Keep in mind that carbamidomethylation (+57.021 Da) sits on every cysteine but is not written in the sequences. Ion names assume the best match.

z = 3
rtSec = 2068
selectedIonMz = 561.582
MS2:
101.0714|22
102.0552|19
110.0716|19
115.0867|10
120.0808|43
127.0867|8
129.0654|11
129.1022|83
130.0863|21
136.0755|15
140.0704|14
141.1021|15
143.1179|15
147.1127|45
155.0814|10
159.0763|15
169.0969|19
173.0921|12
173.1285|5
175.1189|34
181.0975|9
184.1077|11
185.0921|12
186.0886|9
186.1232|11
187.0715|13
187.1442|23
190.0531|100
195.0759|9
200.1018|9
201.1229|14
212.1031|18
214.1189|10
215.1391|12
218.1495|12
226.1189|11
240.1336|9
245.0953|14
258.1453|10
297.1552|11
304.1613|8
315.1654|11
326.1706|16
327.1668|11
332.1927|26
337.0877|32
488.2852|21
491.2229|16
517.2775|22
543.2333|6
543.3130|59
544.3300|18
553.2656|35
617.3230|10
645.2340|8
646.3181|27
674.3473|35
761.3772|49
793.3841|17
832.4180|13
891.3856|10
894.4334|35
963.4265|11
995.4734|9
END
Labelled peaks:
m/z 147.1127: y1
m/z 332.1927: y3
m/z 488.2852: y5
m/z 617.3230: y6
m/z 674.3473: y7
m/z 761.3772: y8
m/z 832.4180: y9
m/z 190.0531: b1
m/z 337.0877: b2
m/z 129.1022: y1-H2O
m/z 130.0863: y1-NH3
m/z 258.1453: y2-NH3
m/z 315.1654: y3-NH3
m/z 645.2340: b6-H2O
m/z 214.1189: internal GVG
m/z 327.1668: internal PATG
m/z 101.0714: immonium Q
m/z 102.0552: immonium E
Top candidate: (+42.01)-M(+15.99)M(+15.99)PATGSTASGEGVGQK (confidence 99%)
Mods: acetylation on the N-terminus, oxidation on M1 and oxidation on M2 | Elemental formula: C66H111N19O28S2 | Cleavages seen: 9 of 16 | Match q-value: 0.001 | Order taken from the database: P3-T8, G13-V14, G15-Q16

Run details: Sample from Chlorella vulgaris. enzyme=trypsin. The instrument in this experiment was Q Exactive; ions were fragmented by HCD.